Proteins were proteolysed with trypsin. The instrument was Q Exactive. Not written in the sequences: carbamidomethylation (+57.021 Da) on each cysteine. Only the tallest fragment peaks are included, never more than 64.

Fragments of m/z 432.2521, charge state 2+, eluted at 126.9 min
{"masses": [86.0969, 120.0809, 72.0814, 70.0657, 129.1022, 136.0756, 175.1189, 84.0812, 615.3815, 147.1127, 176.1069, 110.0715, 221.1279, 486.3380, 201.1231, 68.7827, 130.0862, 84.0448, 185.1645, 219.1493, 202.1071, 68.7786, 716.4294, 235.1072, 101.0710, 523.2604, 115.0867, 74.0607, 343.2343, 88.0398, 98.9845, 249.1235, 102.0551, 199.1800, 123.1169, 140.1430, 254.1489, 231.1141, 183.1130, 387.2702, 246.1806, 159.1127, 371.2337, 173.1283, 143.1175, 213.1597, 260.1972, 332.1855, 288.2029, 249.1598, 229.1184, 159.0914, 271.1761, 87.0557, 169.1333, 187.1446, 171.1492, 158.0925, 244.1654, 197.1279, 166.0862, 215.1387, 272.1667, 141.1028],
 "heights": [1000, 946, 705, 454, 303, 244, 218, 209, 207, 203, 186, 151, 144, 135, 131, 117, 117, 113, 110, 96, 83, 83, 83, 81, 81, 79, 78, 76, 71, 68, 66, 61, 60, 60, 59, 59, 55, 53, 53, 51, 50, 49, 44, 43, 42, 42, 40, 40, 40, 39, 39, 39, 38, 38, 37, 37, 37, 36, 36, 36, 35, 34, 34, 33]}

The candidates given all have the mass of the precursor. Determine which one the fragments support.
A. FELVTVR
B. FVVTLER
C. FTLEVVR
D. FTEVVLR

Answer: D
Series b and y, matched ions: 2 for A, 2 for B, 4 for C and 7 for D.

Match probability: 98%
Peak annotations: 72.0814 is Imm-V | 74.0607 is Imm-T | 84.0448 is Imm-E-H2O | 86.0969 is Imm-L/I | 102.0551 is Imm-E | 120.0809 is Imm-F | 158.0925 is y1-NH3 | 175.1189 is y1 | 185.1645 is int. VL-CO | 201.1231 is int. EV-CO | 213.1597 is int. VL | 221.1279 is a2 | 229.1184 is int. EV | 231.1141 is b2-H2O | 249.1235 is b2 | 271.1761 is y2-NH3 | 288.2029 is y2 | 387.2702 is y3 | 486.3380 is y4 | 615.3815 is y5 | 716.4294 is y6